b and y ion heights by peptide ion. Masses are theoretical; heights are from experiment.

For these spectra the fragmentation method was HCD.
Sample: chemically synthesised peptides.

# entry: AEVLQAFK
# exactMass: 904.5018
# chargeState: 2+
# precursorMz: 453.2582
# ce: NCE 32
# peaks
147.11/0.17 (y1)
201.09/1.00 (b2)
294.18/0.30 (y2)
300.16/0.14 (b3)
303.68/0.02 (y5^2+)
365.22/0.43 (y3)
493.28/0.34 (y4)
541.30/0.02 (b5)
606.36/0.73 (y5)
705.43/0.95 (y6)
834.47/0.10 (y7)
END

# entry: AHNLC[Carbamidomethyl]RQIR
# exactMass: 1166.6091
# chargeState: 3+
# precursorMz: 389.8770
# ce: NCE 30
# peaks
175.12/0.10 (y1)
209.10/0.22 (b2)
286.68/0.01 (y4^2+)
288.20/0.02 (y2)
323.15/0.02 (b3)
366.70/0.03 (y5^2+)
416.26/0.05 (y3)
423.24/0.15 (y6^2+)
480.26/1.00 (y7^2+)
548.79/0.14 (y8^2+)
END

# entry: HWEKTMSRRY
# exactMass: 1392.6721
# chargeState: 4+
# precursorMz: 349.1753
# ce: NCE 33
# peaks
182.08/0.11 (y1)
247.65/0.02 (y3^2+)
291.16/0.12 (y4^2+)
324.15/0.55 (b2)
338.18/0.09 (y2)
341.67/0.04 (b5^2+)
356.68/0.54 (y5^2+)
407.21/1.00 (y6^2+)
453.19/0.10 (b3)
471.25/0.14 (y7^2+)
535.77/0.07 (y8^2+)
END

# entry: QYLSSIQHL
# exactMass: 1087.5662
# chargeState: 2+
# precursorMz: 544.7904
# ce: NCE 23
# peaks
132.10/0.04 (y1)
269.16/0.20 (y2)
292.13/0.23 (b2)
342.69/0.04 (y6^2+)
397.22/0.13 (y3)
399.23/0.14 (y7^2+)
405.21/0.12 (b3)
479.24/0.09 (b8^2+)
480.76/0.02 (y8^2+)
492.25/0.01 (b4)
510.30/0.17 (y4)
597.34/0.44 (y5)
684.37/1.00 (y6)
797.45/0.53 (y7)
960.51/0.06 (y8)
END

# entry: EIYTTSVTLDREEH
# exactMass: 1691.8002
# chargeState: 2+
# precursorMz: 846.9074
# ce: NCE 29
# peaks
156.08/0.72 (y1)
243.13/0.77 (b2)
285.12/0.11 (y2)
406.20/0.23 (b3)
414.16/0.04 (y3)
450.21/0.02 (y7^2+)
499.75/0.03 (y8^2+)
507.24/0.14 (b4)
543.26/0.09 (y9^2+)
570.26/0.33 (y4)
593.79/0.20 (y10^2+)
608.29/0.02 (b5)
644.31/0.36 (y11^2+)
685.29/0.24 (y5)
695.32/0.03 (b6)
725.84/0.67 (y12^2+)
782.39/0.08 (y13^2+)
798.37/0.28 (y6)
895.44/0.02 (b8)
899.42/1.00 (y7)
998.49/0.41 (y8)
1085.52/0.80 (y9)
1186.57/0.65 (y10)
1279.65/0.03 (b11)
1287.62/0.55 (y11)
1408.70/0.07 (b12)
1450.68/0.33 (y12)
1537.74/0.22 (b13)
END

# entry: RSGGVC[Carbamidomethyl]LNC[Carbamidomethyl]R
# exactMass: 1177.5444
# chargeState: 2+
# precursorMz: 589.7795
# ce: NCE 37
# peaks
175.12/0.81 (y1)
244.14/0.08 (b2)
309.14/0.10 (b6^2+)
335.15/0.14 (y2)
358.18/0.12 (b4)
422.71/0.08 (b8^2+)
457.25/0.36 (b5)
562.28/0.19 (y4)
617.28/0.48 (b6)
722.31/0.28 (y5)
730.37/0.25 (b7)
844.41/0.54 (b8)
935.42/0.48 (y8)
1004.44/0.22 (b9)
1022.45/1.00 (y9)
END

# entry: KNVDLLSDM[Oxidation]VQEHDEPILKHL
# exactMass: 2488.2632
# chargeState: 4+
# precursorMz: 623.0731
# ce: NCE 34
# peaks
132.10/0.24 (y1)
269.16/1.00 (y2)
342.21/0.11 (b3)
360.74/0.12 (y6^2+)
385.72/0.03 (b7^2+)
397.26/0.14 (y3)
443.24/0.02 (b8^2+)
457.24/0.26 (b4)
510.34/0.11 (y4)
516.76/0.02 (b9^2+)
551.31/0.06 (y9^2+)
566.29/0.03 (b10^2+)
570.32/0.89 (b5)
602.96/0.02 (y15^3+)
615.83/0.03 (y10^2+)
679.86/0.08 (y11^2+)
683.41/0.17 (b6)
729.39/0.09 (y12^2+)
770.44/0.04 (b7)
802.91/0.05 (y13^2+)
849.52/0.03 (y7)
860.42/0.06 (y14^2+)
903.94/0.10 (y15^2+)
964.55/0.04 (y8)
1101.61/0.03 (y9)
END

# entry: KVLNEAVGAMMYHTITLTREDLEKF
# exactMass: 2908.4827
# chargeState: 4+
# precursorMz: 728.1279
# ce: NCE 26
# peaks
166.09/0.75 (y1)
719.36/0.50 (y18^3+)
733.40/0.25 (y12^2+)
801.93/0.50 (y13^2+)
872.78/1.00 (b23^3+)
883.46/0.25 (y14^2+)
915.48/0.50 (b24^3+)
1078.53/0.50 (y18^2+)
END

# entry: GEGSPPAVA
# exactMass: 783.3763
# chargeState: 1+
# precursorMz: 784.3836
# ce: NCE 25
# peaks
357.21/0.02 (y4)
428.18/0.05 (b5)
454.27/1.00 (y5)
525.23/0.02 (b6)
541.30/0.02 (y6)
596.27/0.13 (b7)
598.32/0.03 (y7)
695.34/0.38 (b8)
END

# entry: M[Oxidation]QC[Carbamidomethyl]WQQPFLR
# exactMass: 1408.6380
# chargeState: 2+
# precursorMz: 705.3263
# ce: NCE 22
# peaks
175.12/0.16 (y1)
276.10/0.32 (b2)
288.20/0.07 (y2)
435.27/0.04 (y3)
436.13/0.26 (b3)
532.32/1.00 (y4)
567.78/0.06 (y8^2+)
622.21/0.12 (b4)
660.38/0.39 (y5)
750.27/0.19 (b5)
788.44/0.28 (y6)
878.33/0.36 (b6)
974.52/0.32 (y7)
1122.45/0.03 (b8)
1134.55/0.48 (y8)
1235.53/0.12 (b9)
1262.61/0.03 (y9)
END

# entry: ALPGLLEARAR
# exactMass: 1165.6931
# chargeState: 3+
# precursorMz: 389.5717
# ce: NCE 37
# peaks
175.12/0.75 (y1)
185.13/0.14 (b2)
237.15/0.38 (y4^2+)
246.16/0.06 (y2)
358.21/0.18 (y6^2+)
414.76/0.15 (y7^2+)
443.27/1.00 (y8^2+)
473.29/0.10 (y4)
491.79/0.49 (y9^2+)
602.34/0.15 (y5)
715.42/0.13 (y6)
885.53/0.05 (y8)
END

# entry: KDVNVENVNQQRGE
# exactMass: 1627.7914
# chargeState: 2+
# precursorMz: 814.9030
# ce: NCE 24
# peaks
244.13/0.22 (b2)
343.20/0.37 (b3)
361.18/0.19 (y3)
457.24/0.19 (b4)
489.24/0.23 (y4)
556.31/0.58 (b5)
617.30/0.18 (y5)
685.35/0.35 (b6)
693.34/0.07 (y12^2+)
712.87/0.47 (b12^2+)
731.34/0.67 (y6)
741.38/0.21 (b13^2+)
750.86/0.14 (y13^2+)
799.39/0.10 (b7)
830.41/0.33 (y7)
898.46/0.34 (b8)
944.45/0.63 (y8)
1073.50/1.00 (y9)
1140.56/0.12 (b10)
1172.57/0.32 (y10)
1268.62/0.09 (b11)
1286.61/0.26 (y11)
1385.68/0.14 (y12)
1500.70/0.17 (y13)
END